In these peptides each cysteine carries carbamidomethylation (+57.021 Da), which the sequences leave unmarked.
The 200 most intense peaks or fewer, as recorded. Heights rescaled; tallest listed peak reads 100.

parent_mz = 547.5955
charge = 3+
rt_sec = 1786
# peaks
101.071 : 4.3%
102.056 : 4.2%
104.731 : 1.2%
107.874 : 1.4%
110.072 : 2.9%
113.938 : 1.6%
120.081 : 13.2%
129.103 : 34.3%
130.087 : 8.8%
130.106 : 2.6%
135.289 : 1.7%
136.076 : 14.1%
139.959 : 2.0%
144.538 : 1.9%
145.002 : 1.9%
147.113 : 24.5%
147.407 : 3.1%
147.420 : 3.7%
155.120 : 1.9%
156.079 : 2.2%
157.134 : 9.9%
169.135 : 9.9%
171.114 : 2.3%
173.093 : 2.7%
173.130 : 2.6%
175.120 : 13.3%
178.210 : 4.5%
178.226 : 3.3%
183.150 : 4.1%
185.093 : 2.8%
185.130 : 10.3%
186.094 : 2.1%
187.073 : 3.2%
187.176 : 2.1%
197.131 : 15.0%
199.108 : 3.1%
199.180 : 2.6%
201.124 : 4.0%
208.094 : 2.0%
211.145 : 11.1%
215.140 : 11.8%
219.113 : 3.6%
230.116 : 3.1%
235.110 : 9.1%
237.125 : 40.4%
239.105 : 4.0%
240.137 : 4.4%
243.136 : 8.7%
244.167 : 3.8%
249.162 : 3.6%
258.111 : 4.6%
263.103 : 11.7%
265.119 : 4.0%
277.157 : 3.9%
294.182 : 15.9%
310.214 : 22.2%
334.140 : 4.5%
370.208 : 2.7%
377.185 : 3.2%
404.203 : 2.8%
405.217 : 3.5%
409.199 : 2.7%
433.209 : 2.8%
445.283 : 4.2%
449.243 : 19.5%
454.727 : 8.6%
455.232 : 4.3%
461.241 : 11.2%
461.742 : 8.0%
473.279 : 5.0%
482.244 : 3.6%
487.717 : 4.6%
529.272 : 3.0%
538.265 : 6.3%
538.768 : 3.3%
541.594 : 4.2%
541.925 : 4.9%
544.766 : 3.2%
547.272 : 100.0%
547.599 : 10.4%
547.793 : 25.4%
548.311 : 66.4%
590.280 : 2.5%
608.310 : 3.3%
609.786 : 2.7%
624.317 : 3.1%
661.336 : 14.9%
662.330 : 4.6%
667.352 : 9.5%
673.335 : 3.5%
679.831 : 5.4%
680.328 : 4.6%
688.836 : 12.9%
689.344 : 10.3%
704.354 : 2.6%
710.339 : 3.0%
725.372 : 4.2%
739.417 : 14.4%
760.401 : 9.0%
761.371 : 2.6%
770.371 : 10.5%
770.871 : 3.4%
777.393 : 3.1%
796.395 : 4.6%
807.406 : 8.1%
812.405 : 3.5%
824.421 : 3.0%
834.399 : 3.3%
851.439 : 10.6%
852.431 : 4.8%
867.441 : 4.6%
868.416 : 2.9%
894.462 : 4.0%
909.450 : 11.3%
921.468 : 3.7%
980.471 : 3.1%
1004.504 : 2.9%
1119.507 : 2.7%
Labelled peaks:
147.113: y1
294.182: y2
667.352: y5
796.395: y6
867.441: y7
1004.504: y8
1119.507: y9
624.317: y10 2+
688.836: y11 2+
770.371: y12 2+
265.119: b2
487.717: b8 2+
609.786: b10 2+
129.103: y1-H2O
130.087: y1-NH3
277.157: y2-NH3
405.217: y3-H2O
679.831: y11-H2O 2+
761.371: y12-H2O 2+
237.125: a2
541.594: parent-H2O 3+
541.925: parent-NH3 3+
547.599: parent 3+
102.056: imm. E
110.072: imm. H
120.081: imm. F
136.076: imm. Y
130.106: y1-H2O 13C
680.328: y11-H2O 2+ 13C
689.344: y11 2+ 13C
770.871: y12 2+ 13C
What it could be:
1. TYEKDHAELMEFK, firm, 99%
PTMs: none | Chemical formula: C73H109N17O24S | Share of listed intensity explained: 30% | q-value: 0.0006 | Measured neutral mass: 1639.765 Da

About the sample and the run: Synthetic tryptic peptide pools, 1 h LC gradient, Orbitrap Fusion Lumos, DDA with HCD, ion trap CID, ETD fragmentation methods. The sample: run type: standard; material: synthetic tryptic peptide pool. Note that fragmentation was by HCD. The sample consists of synthetic peptides.